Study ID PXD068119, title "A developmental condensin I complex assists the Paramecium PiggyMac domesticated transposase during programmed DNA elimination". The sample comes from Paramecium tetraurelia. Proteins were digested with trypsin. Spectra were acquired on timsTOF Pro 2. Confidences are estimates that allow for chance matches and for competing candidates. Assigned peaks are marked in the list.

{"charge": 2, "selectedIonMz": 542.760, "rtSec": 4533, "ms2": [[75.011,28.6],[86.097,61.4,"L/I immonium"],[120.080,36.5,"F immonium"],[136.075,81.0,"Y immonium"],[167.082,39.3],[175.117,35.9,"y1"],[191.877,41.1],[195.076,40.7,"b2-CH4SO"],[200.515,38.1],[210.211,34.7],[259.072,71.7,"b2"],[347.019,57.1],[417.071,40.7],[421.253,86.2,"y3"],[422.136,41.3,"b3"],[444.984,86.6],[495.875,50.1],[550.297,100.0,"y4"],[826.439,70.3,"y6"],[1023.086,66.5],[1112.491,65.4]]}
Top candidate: [Gln->pyro-Glu]-QM[Oxidation]YLEFVR, 99%
Modified residues: cyclisation to pyroglutamate on the N-terminus and oxidation on M2
Chemical formula: C50H73N11O14S
Share of listed intensity explained: 53%
Bonds covered: 5 of 7
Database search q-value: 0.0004
Taxon: Paramecium tetraurelia
Neutral mass: 1083.505 Da